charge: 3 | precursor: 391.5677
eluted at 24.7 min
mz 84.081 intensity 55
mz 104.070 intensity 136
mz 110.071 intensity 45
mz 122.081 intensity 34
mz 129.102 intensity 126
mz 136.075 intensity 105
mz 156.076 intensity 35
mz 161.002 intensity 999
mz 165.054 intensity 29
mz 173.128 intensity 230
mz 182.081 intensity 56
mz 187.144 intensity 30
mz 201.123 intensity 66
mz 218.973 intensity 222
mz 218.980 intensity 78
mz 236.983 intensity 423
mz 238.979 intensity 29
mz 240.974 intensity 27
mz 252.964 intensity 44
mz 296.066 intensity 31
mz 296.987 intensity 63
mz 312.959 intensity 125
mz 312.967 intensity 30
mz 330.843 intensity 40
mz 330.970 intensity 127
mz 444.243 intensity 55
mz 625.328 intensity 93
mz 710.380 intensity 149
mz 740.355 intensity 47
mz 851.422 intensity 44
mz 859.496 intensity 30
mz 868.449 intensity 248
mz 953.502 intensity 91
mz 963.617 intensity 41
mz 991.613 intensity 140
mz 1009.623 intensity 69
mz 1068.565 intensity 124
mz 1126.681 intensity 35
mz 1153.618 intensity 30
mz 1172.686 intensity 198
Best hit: TIRKAGKVHY 55%
Measured neutral mass: 1171.681 Da
Peak annotations:
m/z 182.081: y1
m/z 991.613: b9
m/z 187.144: a2
m/z 963.617: a9
m/z 1172.686: parent
m/z 84.081: imm(K-NH3)
m/z 110.071: imm(H)
m/z 136.075: imm(Y)

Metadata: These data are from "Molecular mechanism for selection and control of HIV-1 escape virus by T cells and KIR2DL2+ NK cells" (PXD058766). The study's record names Homo sapiens and Human immunodeficiency virus 1. Sample details: strain: CD4.221-C*12:02; material: B lymphoblastoid cells; treatment: HIV-1 NL4-3 infection; genotype: virus wild type; time: 3 days post infection; extract: HLA class I peptides (W6/32 immunoprecipitation); fraction: even fraction pool. No protease was used to prepare these peptides. Instrument: Q Exactive HF.